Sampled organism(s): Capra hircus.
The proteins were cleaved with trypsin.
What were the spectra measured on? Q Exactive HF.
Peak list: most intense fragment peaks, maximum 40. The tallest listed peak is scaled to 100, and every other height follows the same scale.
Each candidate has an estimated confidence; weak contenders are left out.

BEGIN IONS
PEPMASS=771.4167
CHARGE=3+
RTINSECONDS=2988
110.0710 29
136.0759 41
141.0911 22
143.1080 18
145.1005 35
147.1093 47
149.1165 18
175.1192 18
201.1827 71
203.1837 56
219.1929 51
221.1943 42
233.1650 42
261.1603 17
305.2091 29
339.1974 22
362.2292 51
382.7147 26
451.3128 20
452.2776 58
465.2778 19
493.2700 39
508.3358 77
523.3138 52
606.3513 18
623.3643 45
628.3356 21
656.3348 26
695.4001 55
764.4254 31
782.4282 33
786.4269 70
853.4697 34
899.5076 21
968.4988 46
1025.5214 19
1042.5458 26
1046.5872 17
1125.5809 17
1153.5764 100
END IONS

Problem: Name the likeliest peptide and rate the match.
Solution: (itraq8)-FATASADGQIFIYDGK(itraq8)
Probability: 0.99
Lower-ranked matches: n/a

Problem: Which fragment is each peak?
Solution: y1 = 451.3128, y2 = 508.3358, y3 = 623.3643, y4 = 786.4269, y5 = 899.5076, y6 = 1046.5872, b1 = 452.2776, b2 = 523.3138, b4 = 695.4001, b5 = 782.4282, b6 = 853.4697, b7 = 968.4988, b8 = 1025.5214, b9 = 1153.5764, b3-H2O = 606.3513, b5-H2O = 764.4254, a9 = 1125.5809, int(IF-CO) = 233.1650, int(IF) = 261.1603, imm(Y) = 136.0759, whole tag = 305.2091

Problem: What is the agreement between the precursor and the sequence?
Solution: The m/z should be 771.4176 in theory, so the error is -1.2 ppm.

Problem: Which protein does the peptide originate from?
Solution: WD repeat-containing protein 1 (WDR1, A0A452G069), residues 204 to 219.